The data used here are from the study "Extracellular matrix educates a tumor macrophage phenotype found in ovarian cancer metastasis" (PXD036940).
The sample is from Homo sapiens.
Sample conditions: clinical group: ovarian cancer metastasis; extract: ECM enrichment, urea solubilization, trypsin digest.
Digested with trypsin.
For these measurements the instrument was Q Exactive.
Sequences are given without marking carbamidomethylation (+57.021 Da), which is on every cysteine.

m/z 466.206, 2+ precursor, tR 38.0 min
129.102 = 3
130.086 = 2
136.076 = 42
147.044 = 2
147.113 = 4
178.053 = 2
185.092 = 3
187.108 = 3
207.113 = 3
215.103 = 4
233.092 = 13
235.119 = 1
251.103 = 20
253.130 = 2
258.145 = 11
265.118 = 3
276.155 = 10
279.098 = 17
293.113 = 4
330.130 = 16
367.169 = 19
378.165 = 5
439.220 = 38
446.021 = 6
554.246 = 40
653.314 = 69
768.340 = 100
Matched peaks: 147.11 (y1) | 276.16 (y2) | 439.22 (y3) | 554.25 (y4) | 653.31 (y5) | 768.34 (y6) | 279.10 (b2) | 378.17 (b3) | 129.10 (y1-H2O) | 130.09 (y1-NH3) | 258.15 (y2-H2O) | 251.10 (a2) | 187.11 (int DV-CO) | 215.10 (int DV) | 265.12 (int YE-CO) | 293.11 (int YE) | 330.13 (int DVD) | 136.08 (Y immonium)
Proposed sequence: YDVDYEK, near certain
Modified residues: none
Elemental formula: C42H58N8O16
Monoisotopic mass: 930.3971 Da
Intensity explained: 89%
Bonds covered: 6 of 6
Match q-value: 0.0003
Source protein: Protein disulfide-isomerase A3 (PDIA3, P30101)
Location: 265-271
Taxon: Homo sapiens
Observed mass: 930.397 Da
Residues whose order the peaks leave open: none